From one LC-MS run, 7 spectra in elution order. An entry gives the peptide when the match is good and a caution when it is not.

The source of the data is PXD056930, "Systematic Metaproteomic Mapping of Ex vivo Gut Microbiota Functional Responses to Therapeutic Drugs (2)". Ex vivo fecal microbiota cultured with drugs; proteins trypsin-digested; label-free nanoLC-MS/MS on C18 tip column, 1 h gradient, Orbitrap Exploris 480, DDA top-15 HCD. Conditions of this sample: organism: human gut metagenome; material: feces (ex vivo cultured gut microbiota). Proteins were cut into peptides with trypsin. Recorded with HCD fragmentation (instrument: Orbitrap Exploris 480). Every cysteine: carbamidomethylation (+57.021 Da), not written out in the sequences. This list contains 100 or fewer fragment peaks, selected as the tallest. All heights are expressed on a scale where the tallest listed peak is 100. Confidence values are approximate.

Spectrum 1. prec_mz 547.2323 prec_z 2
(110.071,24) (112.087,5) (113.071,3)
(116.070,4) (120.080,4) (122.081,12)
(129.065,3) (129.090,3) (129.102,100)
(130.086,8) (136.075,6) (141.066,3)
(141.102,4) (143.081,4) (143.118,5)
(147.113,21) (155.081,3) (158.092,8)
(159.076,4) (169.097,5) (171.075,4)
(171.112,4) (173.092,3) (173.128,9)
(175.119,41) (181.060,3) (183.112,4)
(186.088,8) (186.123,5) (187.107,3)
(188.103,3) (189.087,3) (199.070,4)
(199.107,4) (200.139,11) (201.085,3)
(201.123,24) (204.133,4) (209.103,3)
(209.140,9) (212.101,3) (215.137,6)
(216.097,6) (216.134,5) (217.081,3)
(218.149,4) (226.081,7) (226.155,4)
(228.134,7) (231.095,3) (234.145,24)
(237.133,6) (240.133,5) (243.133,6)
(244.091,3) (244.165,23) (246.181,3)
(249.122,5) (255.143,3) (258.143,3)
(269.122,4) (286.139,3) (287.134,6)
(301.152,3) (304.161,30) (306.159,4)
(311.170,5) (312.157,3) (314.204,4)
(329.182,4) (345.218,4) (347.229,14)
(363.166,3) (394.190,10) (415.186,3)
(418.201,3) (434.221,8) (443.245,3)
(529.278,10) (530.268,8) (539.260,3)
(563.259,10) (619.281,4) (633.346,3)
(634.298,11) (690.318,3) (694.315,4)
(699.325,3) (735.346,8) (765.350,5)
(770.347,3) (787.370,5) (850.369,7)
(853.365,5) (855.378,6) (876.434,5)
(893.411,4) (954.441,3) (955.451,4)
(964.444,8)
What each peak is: 175.119 (y1+), 306.159 (y2+), 434.221 (y3+), 563.259 (y4+), 634.298 (y5+), 735.346 (y6+), 850.369 (y7+), 244.091 (b2+), 158.092 (y1-NH3+), 226.081 (b2-H2O+), 216.097 (a2+), 112.087 (imm. R-NH3)
Proposed peptides:
1) ENDTAEQMR (95%)
Modifications: none
Calculated mass: 1092.4506 Da

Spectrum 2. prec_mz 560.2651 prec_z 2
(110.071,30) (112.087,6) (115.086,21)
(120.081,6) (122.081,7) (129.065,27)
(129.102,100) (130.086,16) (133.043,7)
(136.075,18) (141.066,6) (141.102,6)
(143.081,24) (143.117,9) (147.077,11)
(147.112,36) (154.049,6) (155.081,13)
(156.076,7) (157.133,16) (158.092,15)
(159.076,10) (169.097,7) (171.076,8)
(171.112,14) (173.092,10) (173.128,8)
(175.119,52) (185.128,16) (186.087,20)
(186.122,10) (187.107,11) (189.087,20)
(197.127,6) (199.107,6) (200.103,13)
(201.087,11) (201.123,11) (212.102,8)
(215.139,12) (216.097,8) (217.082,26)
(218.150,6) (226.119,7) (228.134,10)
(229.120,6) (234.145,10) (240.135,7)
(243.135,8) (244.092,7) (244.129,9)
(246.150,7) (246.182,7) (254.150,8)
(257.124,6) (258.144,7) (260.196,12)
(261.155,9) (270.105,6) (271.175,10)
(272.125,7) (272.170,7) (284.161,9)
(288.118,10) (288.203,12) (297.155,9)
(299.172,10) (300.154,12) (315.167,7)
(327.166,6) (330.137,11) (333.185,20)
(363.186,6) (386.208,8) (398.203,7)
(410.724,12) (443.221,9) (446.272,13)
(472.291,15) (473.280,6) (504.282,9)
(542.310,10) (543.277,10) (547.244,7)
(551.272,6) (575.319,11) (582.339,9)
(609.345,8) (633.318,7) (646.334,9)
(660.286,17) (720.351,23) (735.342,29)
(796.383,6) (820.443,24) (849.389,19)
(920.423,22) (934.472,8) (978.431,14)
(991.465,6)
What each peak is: none
Proposed peptides: no reliable match

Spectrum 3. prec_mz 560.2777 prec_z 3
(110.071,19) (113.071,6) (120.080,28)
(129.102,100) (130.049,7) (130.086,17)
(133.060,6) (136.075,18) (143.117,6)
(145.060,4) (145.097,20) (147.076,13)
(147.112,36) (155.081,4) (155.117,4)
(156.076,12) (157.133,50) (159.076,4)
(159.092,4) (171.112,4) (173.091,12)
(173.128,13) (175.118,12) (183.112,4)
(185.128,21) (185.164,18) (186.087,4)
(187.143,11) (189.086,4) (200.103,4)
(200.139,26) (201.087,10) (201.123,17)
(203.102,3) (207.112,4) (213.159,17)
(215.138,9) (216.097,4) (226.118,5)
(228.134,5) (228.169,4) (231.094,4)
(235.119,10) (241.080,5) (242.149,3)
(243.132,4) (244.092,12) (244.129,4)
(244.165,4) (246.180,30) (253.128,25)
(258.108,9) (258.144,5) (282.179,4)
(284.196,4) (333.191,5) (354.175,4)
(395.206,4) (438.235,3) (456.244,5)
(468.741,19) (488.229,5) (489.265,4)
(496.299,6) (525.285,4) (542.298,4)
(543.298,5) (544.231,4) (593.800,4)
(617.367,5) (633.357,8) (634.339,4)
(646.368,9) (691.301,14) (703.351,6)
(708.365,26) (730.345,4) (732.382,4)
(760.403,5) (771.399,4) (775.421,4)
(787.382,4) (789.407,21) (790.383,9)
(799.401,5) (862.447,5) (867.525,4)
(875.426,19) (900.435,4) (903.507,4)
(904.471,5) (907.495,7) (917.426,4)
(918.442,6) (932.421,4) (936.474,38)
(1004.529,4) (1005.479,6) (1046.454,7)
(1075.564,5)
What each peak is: 175.118 (y1+), 496.299 (y4+), 633.357 (y5+), 1004.529 (y8+), 1075.564 (y9+), 703.351 (y12++), 173.091 (b2+), 1046.454 (b10+), 593.800 (y10-NH3++), 155.081 (b2-H2O+), 145.097 (a2+), 110.071 (imm. H)
Proposed peptides:
1) TATSDQAEEIHAHIR (75%)
2) none of these (25%)

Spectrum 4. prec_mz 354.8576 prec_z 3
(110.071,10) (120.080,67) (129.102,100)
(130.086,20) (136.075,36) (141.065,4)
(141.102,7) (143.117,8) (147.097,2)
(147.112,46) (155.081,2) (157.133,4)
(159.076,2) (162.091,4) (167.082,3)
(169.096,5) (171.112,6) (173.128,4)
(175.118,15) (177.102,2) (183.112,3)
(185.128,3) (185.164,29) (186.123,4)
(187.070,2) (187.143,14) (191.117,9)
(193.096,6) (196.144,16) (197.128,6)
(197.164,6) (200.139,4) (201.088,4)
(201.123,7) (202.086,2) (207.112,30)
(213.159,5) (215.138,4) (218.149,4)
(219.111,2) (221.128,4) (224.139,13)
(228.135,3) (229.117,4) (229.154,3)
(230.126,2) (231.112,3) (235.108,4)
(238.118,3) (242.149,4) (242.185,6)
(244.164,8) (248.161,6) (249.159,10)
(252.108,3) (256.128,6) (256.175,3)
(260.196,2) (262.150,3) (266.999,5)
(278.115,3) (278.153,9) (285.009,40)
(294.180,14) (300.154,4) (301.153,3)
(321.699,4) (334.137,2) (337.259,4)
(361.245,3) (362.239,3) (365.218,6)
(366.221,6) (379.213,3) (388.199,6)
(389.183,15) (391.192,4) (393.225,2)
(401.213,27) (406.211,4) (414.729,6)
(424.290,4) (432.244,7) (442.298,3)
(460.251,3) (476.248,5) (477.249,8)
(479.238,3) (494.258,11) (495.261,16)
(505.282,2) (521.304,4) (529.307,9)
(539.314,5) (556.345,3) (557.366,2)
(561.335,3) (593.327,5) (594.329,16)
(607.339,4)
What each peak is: 175.118 (y1+), 401.213 (y3+), 529.307 (y4+), 321.699 (y5++), 379.213 (y6++), 414.729 (y7++), 235.108 (b2+), 207.112 (a2+), 278.153 (a3+), 120.080 (imm. F)
Proposed peptides:
1) SFADIKPER (80%)
2) none of these (20%)

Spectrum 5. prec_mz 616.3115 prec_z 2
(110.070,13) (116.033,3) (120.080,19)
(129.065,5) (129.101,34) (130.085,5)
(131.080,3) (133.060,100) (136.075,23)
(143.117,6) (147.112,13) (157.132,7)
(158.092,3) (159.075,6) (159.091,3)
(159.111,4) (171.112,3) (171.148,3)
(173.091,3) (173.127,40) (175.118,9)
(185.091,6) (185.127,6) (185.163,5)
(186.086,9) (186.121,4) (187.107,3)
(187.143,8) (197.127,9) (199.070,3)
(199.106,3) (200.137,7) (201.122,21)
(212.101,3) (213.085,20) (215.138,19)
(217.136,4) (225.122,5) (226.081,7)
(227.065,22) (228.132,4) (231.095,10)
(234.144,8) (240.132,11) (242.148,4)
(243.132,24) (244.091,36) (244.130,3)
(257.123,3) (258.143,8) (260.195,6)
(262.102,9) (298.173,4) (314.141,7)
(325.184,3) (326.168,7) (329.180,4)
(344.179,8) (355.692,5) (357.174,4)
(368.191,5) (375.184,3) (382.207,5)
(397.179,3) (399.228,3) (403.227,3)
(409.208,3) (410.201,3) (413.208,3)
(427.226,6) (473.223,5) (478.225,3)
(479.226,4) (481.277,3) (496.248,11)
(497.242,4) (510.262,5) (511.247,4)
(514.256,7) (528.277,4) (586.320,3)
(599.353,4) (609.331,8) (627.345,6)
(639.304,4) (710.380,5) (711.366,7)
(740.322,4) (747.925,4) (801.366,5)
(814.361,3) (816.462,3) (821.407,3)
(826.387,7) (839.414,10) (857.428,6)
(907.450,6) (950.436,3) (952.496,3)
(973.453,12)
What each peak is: 133.060 (y1+), 262.102 (y2+), 375.184 (y3+), 201.122 (b2+), 258.143 (b3+), 329.180 (b4+), 514.256 (b6+), 627.345 (b7+), 857.428 (b9+), 116.033 (y1-NH3+), 244.091 (y2-H2O+), 357.174 (y3-H2O+), 240.132 (b3-H2O+), 368.191 (b5-H2O+), 496.248 (b6-H2O+), 609.331 (b7-H2O+), 710.380 (b8-H2O+), 711.366 (b8-NH3+), 839.414 (b9-H2O+), 952.496 (b10-H2O+), 173.127 (a2+), 186.086 (internal GAG), 228.132 (internal VGA), 257.123 (internal AGQ), 314.141 (internal GAGQ), 326.168 (internal ITE-H2O), 344.179 (internal ITE), 473.223 (internal TELE)
Proposed peptides:
1) TVGAGQITELEN (95%)
Modifications: none
Calculated mass: 1230.6092 Da

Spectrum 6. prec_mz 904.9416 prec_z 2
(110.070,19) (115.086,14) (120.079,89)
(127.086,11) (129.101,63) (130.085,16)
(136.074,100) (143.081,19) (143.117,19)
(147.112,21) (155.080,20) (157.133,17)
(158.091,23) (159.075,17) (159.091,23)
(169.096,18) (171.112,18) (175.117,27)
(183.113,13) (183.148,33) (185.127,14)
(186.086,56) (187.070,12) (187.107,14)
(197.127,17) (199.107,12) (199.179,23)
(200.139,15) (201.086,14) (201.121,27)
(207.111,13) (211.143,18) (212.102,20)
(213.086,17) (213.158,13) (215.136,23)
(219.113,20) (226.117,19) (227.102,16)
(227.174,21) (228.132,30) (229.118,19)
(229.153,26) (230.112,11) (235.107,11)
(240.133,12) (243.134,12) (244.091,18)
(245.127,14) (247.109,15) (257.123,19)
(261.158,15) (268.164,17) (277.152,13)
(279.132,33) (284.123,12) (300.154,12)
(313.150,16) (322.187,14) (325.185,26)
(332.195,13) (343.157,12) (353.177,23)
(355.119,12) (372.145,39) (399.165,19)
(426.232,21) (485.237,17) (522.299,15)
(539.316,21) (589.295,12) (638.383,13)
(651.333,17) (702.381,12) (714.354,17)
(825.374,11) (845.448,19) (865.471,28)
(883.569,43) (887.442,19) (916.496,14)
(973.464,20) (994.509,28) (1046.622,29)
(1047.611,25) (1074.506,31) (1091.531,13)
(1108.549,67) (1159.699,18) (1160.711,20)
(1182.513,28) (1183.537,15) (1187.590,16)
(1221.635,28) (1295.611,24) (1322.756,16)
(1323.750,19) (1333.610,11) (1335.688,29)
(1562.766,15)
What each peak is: 175.117 (y1+), 322.187 (y2+), 522.299 (y4+), 651.333 (y5+), 865.471 (y7+), 994.509 (y8+), 1108.549 (y9+), 1221.635 (y10+), 1335.688 (y11+), 143.081 (b2+), 230.112 (b3+), 158.091 (y1-NH3+), 1091.531 (y9-NH3+), 825.374 (y14-NH3++), 212.102 (b3-H2O+), 115.086 (a2+), 120.079 (imm. F)
Proposed peptides:
1) AASDENLNETLETVFR (99%)
Modifications: none
Calculated mass: 1807.8588 Da

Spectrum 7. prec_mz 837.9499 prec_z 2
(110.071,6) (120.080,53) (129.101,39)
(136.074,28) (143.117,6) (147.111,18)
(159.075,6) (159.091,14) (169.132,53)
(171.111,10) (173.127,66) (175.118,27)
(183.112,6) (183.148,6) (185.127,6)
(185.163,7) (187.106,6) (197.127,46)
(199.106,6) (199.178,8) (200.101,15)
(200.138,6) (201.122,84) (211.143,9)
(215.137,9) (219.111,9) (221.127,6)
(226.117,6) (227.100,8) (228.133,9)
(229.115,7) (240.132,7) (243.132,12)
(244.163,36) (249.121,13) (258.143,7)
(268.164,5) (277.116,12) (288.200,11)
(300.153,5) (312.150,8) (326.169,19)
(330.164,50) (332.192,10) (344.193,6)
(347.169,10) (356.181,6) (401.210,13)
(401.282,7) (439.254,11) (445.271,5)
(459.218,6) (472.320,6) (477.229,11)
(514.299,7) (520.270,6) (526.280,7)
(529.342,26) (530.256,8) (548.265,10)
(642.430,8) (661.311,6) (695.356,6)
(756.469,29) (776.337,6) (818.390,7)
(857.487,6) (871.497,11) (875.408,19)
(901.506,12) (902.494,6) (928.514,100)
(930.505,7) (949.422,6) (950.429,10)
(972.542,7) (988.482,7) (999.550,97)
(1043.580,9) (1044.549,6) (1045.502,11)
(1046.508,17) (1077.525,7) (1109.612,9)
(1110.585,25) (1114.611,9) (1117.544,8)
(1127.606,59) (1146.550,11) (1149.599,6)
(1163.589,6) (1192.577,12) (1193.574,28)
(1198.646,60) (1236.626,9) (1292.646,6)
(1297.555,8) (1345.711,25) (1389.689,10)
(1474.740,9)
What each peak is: none
Proposed peptides: unassigned